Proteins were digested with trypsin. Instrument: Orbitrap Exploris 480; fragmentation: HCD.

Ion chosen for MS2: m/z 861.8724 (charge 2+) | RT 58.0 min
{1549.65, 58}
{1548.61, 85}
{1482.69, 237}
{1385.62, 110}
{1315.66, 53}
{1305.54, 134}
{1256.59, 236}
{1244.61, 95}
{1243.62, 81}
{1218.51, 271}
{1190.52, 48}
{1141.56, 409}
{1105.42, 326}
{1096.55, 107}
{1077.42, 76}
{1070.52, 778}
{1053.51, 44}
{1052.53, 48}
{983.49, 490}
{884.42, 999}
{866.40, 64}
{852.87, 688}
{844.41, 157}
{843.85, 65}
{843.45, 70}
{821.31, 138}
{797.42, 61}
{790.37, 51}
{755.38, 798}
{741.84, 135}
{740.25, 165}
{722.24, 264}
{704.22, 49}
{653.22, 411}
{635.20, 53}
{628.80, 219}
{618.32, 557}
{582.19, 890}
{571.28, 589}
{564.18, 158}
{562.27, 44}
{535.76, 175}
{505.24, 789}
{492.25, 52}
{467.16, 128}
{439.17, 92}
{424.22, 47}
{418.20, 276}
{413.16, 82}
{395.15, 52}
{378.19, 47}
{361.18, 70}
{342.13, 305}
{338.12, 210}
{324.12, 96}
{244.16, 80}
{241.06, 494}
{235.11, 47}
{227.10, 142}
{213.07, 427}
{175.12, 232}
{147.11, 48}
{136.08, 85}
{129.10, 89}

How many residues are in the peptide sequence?
16 amino acid residues.

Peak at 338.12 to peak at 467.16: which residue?
gap=129.04; residue=glutamate (E); residue mass=129.04

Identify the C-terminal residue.
The residue is arginine (R).

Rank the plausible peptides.
1. C(+39.99)PPEDASVEHLSGGER	good, 90%

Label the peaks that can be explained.
175.12 y(1) | 213.07 a(2) | 227.10 int. PE | 241.06 b(2) | 324.12 int. PED-H2O | 338.12 b(3) | 342.13 int. PED | 361.18 y(3) | 413.16 int. PEDA | 418.20 y(4) | 439.17 a(4) | 467.16 b(4) | 492.25 y(9)²⁺ | 505.24 y(5) | 535.76 y(10)²⁺ | 562.27 y(11)-H2O²⁺ | 564.18 b(5)-H2O | 571.28 y(11)²⁺ | 582.19 b(5) | 618.32 y(6) | 628.80 y(12)²⁺ | 653.22 b(6) | 722.24 b(7)-H2O | 740.25 b(7) | 741.84 y(14)²⁺ | 755.38 y(7) | 790.37 y(15)²⁺ | 821.31 b(8)-H2O | 852.87 precursor-H2O²⁺ | 866.40 y(8)-H2O | 884.42 y(8) | 983.49 y(9) | 1070.52 y(10) | 1077.42 a(10) | 1105.42 b(10) | 1141.56 y(11) | 1190.52 a(11) | 1218.51 b(11) | 1256.59 y(12) | 1305.54 b(12) | 1385.62 y(13) | 1482.69 y(14) | 1548.61 b(15)

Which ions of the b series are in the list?
b2, b3, b4, b5, b6, b7, b10, b11, b12 and b15.